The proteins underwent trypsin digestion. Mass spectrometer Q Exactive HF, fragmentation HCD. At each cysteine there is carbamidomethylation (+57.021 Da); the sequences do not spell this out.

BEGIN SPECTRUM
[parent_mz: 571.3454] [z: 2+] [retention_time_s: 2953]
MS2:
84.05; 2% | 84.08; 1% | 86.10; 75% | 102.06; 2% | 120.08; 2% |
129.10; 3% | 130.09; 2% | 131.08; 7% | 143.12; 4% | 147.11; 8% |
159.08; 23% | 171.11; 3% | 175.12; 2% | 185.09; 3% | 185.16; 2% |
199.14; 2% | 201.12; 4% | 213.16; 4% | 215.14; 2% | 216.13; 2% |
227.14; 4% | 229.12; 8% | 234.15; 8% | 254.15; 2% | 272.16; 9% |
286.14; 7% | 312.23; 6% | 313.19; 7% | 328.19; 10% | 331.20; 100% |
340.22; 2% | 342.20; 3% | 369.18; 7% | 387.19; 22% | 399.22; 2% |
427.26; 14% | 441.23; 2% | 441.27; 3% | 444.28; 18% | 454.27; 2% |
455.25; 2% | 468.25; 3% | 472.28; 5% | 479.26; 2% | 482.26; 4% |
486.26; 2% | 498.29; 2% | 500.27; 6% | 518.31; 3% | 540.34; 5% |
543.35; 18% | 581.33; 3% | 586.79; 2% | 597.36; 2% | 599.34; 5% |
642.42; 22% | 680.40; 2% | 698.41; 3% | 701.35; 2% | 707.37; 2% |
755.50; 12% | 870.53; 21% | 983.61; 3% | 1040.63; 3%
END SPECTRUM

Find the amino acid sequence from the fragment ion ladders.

Precursor m/z 571.3454 at 2+ works out to 1140.676 Da neutral mass.

The y series goes from the C-terminus, and its starting value is water plus a proton (19.018):
y1 147.11: +128.09 = K
y2 234.15: +87.04 = S
y3 331.20: +97.05 = P
y4 444.28: +113.08 = L/I
y5 543.35: +99.07 = V
y6 642.42: +99.07 = V
y7 755.50: +113.08 = L/I
y8 870.53: +115.03 = D
y9 983.61: +113.08 = L/I
y10 1040.63: +57.02 = G
What remains between the final y ion and the whole peptide (MH+)? 101.05 = T

Start at 1.007 (a proton) and follow the b series from the N-terminus:
b2 159.08: +158.07 = a gap that fits A + S, or G + T (order open)
b3 272.16: +113.08 = L/I
b4 387.19: +115.03 = D
b5 500.27: +113.08 = L/I
b6 599.34: +99.07 = V
b7 698.41: +99.07 = V

matched_peptide = TGLDLVVIPSK; calculated_mass = 1140.675 Da. The mass differences alone cannot distinguish L from I.

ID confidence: 99%
Identified fragments: 331.20 -> y3 | 86.10 -> immonium L/I | 159.08 -> b2 | 642.42 -> y6 | 387.19 -> b4 | 870.53 -> y8 | 543.35 -> y5 | 444.28 -> y4 | 427.26 -> y4-17 | 755.50 -> y7 | 328.19 -> DLV internal | 272.16 -> b3 | 229.12 -> LD internal | 234.15 -> y2 | 147.11 -> y1 | 369.18 -> b4-18 | 286.14 -> GLD internal | 313.19 -> y3-18 | 131.08 -> a2 | 312.23 -> LVV internal | 500.27 -> b5 | 599.34 -> b6 | 472.28 -> a5 | 201.12 -> LD-28 internal | 213.16 -> LV internal | 143.12 -> GL-28 internal | 482.26 -> b5-18 | 185.09 -> PS internal | 129.10 -> y1-18 | 342.20 -> LDL internal | 581.33 -> b6-18 | 441.27 -> LDLV internal | 698.41 -> b7 | 171.11 -> GL internal | 983.61 -> y9 | 1040.63 -> y10 | 185.16 -> LV-28 internal | 216.13 -> y2-18 | 254.15 -> b3-18 | 130.09 -> y1-17 | 199.14 -> VV internal | 680.40 -> b7-18 | 399.22 -> GLDL internal | 84.08 -> immonium K-17